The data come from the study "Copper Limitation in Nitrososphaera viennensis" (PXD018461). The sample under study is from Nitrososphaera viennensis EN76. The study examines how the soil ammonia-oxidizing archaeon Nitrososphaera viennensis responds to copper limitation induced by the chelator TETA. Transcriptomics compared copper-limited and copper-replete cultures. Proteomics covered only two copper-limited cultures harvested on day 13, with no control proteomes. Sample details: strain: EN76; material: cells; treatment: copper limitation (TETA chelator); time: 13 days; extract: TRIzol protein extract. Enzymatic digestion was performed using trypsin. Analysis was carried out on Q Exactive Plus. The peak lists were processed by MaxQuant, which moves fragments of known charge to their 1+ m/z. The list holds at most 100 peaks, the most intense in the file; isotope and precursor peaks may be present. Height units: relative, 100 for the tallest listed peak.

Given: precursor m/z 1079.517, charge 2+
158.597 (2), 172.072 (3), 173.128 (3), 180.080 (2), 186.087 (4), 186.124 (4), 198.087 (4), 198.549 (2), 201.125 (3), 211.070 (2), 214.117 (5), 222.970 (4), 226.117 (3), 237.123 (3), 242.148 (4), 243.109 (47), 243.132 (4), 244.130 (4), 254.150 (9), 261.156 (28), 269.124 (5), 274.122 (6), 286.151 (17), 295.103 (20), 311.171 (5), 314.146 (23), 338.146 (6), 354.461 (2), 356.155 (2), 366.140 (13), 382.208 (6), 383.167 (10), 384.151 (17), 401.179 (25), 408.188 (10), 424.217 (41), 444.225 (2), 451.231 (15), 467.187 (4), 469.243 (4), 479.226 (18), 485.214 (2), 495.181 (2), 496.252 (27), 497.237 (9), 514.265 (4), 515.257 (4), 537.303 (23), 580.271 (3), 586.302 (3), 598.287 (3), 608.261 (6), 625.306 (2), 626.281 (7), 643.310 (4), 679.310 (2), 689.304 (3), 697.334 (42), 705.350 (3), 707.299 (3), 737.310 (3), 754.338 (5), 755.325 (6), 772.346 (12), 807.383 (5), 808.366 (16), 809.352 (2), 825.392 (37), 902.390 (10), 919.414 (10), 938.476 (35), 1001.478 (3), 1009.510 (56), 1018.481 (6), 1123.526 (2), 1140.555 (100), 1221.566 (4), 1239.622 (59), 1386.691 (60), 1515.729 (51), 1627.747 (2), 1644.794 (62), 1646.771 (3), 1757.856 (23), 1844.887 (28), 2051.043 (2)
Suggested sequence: AGNASLEEFVMALQC(+57.02)LYNK
ID confidence: 99%
Modified residues: carbamidomethylation on C15
Molecular formula: C94H148N24O30S2
Share of listed intensity explained: 82%
Bonds covered: 15 of 18
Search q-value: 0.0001
Precursor neutral mass: 2157.019 Da
Order not fixed by the main ion series: A1-N3, N18-K19
Ions assigned: 172.072 = int(GN) | 173.128 = int(SL-CO) | 186.087 = int(NA) | 201.125 = int(SL) | 242.148 = int(LQ) | 243.109 = b3 | 243.132 = int(LE) | 244.130 = y2-NH3 | 261.156 = y2 | 274.122 = int(C(+57.02)L) | 286.151 = a4 | 314.146 = b4 | 383.167 = b5-H2O | 384.151 = b5-NH3 | 401.179 = b5 | 424.217 = y3 | 444.225 = int(MALQ) | 496.252 = b6-H2O | 497.237 = b6-NH3 | 514.265 = b6 | 537.303 = y4 | 626.281 = b7-NH3 | 643.310 = b7 | 697.334 = y5 | 754.338 = b8-H2O | 755.325 = b8-NH3 | 772.346 = b8 | 808.366 = y6-NH3 | 825.392 = y6 | 902.390 = b9-NH3 | 919.414 = b9 | 938.476 = y7 | 1009.510 = y8 | 1018.481 = b10 | 1123.526 = y9-NH3 | 1140.555 = y9 | 1239.622 = y10 | 1386.691 = y11 | 1515.729 = y12 | 1627.747 = y13-NH3 | 1644.794 = y13 | 1757.856 = y14 | 1844.887 = y15